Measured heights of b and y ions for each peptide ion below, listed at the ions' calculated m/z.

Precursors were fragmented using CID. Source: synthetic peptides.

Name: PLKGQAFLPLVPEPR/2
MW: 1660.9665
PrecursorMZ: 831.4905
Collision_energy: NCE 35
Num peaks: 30
272.172 20 y2
339.239 7 b3
396.261 3 b4
401.214 1 y3
404.240 28 y7(2+)
498.267 52 y4
524.319 7 b5
569.835 4 y10(2+)
595.356 17 b6
597.336 13 y5
695.908 3 b13(2+)
710.420 10 y6
726.422 56 y13(2+)
742.425 22 b7
744.435 1 b14(2+)
782.964 15 y14(2+)
807.472 100 y7
855.509 68 b8
920.556 34 y8
952.561 2 b9
1065.646 9 b10
1067.625 42 y9
1138.662 30 y10
1164.714 62 b11
1261.767 1 b12
1266.720 8 y11
1323.742 37 y12
1390.809 20 b13
1451.837 2 y13
1487.862 6 b14

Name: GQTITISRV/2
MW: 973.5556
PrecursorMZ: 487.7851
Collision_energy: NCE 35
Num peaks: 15
186.087 10 b2
274.187 10 y2
287.135 12 b3
361.219 18 y3
400.219 14 b4
429.246 100 b8(2+)
459.274 2 y8(2+)
474.303 14 y4
501.267 4 b5
575.351 45 y5
614.351 10 b6
688.435 20 y6
701.383 4 b7
789.483 27 y7
857.484 18 b8

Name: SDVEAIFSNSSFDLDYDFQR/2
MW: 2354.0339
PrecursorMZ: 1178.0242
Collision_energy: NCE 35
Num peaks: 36
431.177 3 b4
450.246 27 y3
502.214 20 b5
565.273 42 y4
615.298 33 b6
728.336 65 y5
753.828 1 y12(2+)
762.367 25 b7
797.344 2 y13(2+)
843.363 100 y6
849.399 16 b8
870.879 4 y14(2+)
927.421 5 y15(2+)
956.447 39 y7
962.939 5 y16(2+)
963.442 13 b9
1027.461 9 y17(2+)
1050.474 33 b10
1071.474 84 y8
1076.995 9 y18(2+)
1134.508 6 y19(2+)
1137.506 21 b11
1218.543 42 y9
1284.574 12 b12
1305.575 57 y10
1392.607 50 y11
1399.601 18 b13
1506.650 34 y12
1512.685 25 b14
1593.682 76 y13
1627.712 21 b15
1740.750 72 y14
1790.776 12 b16
1853.834 12 y15
1905.802 7 b17
1924.871 4 y16

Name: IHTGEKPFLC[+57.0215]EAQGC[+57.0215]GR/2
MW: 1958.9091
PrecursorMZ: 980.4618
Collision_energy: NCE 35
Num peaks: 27
352.198 4 b3
449.193 5 y4
538.262 11 b5
577.251 2 y5
592.300 3 b10(2+)
648.288 17 y6
666.357 13 b6
711.834 3 y12(2+)
777.331 6 y7
804.867 6 y14(2+)
855.390 48 y15(2+)
893.406 2 b16(2+)
910.478 4 b8
923.920 15 y16(2+)
937.361 14 y8
1023.562 6 b9
1050.446 8 y9
1183.593 2 b10
1197.514 4 y10
1294.567 100 y11
1312.635 5 b11
1383.673 2 b12
1422.662 15 y12
1511.731 3 b13
1551.704 2 y13
1608.726 10 y14
1709.773 7 y15